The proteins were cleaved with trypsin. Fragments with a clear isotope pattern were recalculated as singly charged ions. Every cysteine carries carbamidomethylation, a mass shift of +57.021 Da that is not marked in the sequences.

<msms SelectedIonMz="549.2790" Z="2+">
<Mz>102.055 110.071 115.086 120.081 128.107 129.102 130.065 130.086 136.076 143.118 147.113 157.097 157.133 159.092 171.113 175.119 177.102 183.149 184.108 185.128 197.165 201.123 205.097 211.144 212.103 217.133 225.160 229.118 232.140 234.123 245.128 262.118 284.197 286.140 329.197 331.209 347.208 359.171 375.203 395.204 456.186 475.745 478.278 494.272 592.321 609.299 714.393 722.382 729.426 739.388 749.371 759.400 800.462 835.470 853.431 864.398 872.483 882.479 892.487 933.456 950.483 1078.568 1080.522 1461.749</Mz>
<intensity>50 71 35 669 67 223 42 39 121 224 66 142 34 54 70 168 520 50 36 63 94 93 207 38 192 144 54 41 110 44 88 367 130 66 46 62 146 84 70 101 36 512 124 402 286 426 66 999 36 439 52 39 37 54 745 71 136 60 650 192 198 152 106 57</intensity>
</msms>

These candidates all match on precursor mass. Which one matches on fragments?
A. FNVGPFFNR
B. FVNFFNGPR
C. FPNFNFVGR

The answer is C, FPNFNFVGR. Per candidate, the matched b and y ions number 4 for A, 4 for B and 11 for C.

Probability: 99%
Peak identities: imm F = 120.081; y1 = 175.119; a2 = 217.133; y2 = 232.140; b2 = 245.128; y3 = 331.209; b3 = 359.171; y8²⁺ = 475.745; y4 = 478.278; y5 = 592.321; y6 = 739.388; y7 = 853.431; y8-NH3 = 933.456; y8 = 950.483